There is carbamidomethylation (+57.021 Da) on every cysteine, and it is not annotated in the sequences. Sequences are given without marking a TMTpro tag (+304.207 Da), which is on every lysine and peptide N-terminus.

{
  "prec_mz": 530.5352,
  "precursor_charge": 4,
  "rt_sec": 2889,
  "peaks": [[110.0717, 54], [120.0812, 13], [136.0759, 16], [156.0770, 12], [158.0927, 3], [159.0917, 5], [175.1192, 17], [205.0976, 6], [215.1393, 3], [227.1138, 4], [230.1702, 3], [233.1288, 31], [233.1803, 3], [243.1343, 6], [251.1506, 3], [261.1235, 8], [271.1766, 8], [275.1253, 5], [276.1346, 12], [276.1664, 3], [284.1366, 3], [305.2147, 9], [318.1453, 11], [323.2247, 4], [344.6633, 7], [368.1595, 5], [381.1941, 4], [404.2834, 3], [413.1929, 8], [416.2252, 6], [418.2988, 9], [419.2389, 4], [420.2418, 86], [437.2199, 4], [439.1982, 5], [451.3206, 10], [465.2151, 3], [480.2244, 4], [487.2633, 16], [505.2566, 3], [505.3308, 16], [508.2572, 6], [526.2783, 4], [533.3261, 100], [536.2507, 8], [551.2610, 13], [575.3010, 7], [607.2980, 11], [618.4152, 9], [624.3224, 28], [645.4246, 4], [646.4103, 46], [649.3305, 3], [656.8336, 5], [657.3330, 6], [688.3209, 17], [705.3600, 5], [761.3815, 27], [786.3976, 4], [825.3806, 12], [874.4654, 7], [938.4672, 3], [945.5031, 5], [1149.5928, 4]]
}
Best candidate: DLLPYGFAIHHAGM[Oxidation]TR
Certainty: 99%
Calculated monoisotopic mass: 2118.1005 Da
Organism: Homo sapiens
Neutral mass: 2118.112 Da
Marked peaks: 533.33: b2+, 420.24: b1+, 110.07: imm. H, 646.41: b3+, 233.13: int(PY-CO), 624.32: y6-CH4SO+, 761.38: y7-CH4SO+, 688.32: y6+, 175.12: y1+, 505.33: a2+, 487.26: y5-CH4SO+, 136.08: imm. Y, 120.08: imm. F, 551.26: y5+, 276.13: y5++, 825.38: y7+, 607.30: y11++, 318.15: int(PYG), 618.42: a3+, 305.21: cleaved tag, 261.12: int(PY), 413.19: y7++, 536.25: int(PYGFA), 874.47: y8-CH4SO+, 575.30: y11-CH4SO++, 344.66: y6++, 416.23: y4-CH4SO+, 205.10: int(GF), 368.16: int(YGF), 945.50: y9-CH4SO+, 275.13: int(HH), 439.20: int(YGFA), 480.22: y4+, 526.28: precursor-NH3++++, 1149.59: y11-CH4SO+, 381.19: y7-CH4SO++, 649.33: int(PYGFAI), 465.22: int(PYGF), 938.47: y8+, 158.09: y1-NH3+, 251.15: int(IH), 505.26: y9++, 276.17: y2+

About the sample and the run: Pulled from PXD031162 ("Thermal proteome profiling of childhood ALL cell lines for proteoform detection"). Organism of origin: Homo sapiens. Sample details: material: cells; health: childhood B cell precursor acute lymphoblastic leukemia; extract: soluble protein after heat treatment; fraction: 55. Digested with trypsin. Fragmentation was carried out by HCD, with Q Exactive HF as the instrument.